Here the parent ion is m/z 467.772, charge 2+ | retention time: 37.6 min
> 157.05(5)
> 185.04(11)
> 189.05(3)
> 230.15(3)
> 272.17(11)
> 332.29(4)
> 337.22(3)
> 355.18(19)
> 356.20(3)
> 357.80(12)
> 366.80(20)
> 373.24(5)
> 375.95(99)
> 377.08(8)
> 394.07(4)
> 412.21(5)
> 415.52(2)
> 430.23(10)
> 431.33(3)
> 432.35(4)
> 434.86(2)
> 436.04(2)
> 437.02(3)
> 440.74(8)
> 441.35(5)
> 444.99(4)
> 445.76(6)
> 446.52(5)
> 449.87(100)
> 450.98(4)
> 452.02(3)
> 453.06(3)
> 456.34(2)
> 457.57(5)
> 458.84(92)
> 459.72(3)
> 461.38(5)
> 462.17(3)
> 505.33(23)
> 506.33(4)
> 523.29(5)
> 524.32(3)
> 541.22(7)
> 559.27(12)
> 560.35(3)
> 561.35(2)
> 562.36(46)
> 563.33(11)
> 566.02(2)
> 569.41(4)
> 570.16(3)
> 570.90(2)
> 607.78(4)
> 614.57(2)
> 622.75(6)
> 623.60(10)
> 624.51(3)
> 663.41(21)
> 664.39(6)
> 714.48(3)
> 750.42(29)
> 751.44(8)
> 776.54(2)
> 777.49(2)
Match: ALSTGEK(+229.16)
Estimated confidence: very high
Calculated mass: 933.5334 Da
Bonds covered: 5 of 6
Observed mass: 933.529 Da
Residues whose order the peaks leave open: A1-L2
Peak identities: {"a2": 157.05, "b2": 185.04, "b3": 272.17, "b4-H2O": 355.18, "b4-H2O isotope": 356.20, "y5-H2O++": 366.80, "b4": 373.24, "y5++": 375.95, "b5-H2O": 412.21, "b5": 430.23, "b5 isotope": 431.33, "parent-H2O++": 458.84, "y2": 505.33, "y2 isotope": 506.33, "b6-H2O": 541.22, "b6": 559.27, "b6 isotope": 560.35, "y3": 562.36, "y3 isotope": 563.33, "y4": 663.41, "y4 isotope": 664.39, "y5": 750.42, "y5 isotope": 751.44}

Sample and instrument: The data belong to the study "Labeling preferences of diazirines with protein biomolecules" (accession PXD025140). Sample from Homo sapiens. Experimental condition: strain: SK-N-SH; material: cells; extract: streptavidin enrichment of probe-labelled proteins, tryptic peptides; fraction: fraction 4. Proteins were digested with trypsin. For these measurements the instrument was Orbitrap Fusion and fragmentation was done by CID. MS2 resolution: low (0.5 m/z tolerance).